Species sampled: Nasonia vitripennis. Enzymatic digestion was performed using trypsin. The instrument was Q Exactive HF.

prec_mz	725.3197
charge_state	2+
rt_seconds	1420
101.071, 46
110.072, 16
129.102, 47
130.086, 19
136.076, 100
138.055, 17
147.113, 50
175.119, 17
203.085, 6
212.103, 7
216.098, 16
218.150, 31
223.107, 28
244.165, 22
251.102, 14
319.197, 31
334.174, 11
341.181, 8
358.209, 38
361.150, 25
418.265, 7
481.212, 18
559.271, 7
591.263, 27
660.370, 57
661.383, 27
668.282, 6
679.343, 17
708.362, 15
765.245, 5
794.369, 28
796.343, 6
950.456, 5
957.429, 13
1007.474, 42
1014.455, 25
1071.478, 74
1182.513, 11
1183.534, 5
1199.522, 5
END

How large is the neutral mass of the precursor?
1448.625 Da, from (m/z − 1.00728) × 2.

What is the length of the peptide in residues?
Peptide length = 13 residues.

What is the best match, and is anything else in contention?
1) YSQGGYDNM(ox)VTAK (0.99)

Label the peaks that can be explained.
mz,ion
136.076,imm(Y)
1071.478,y10+
147.113,y1+
129.102,y1-H2O+
101.071,imm(Q)
1007.474,y10-CH4SO+
218.150,y2+
319.197,y3+
794.369,y7+
223.107,a2+
591.263,y11-H2O++
361.150,b3-H2O+
1014.455,y9+
130.086,y1-NH3+
679.343,y6+
216.098,internal-SQ
251.102,b2+
957.429,y8+
1182.513,y11-NH3+
418.265,y4+
950.456,y9-CH4SO+

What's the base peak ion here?
Peak at m/z 136.076, assigned imm(Y): the immonium ion of tyrosine.

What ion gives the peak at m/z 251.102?
That's b2+ at m/z 251.102, in other words the first 2 residues (YS), charge 1+.

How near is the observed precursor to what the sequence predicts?
Against the calculated m/z of 725.3194, the error is +0.4 ppm.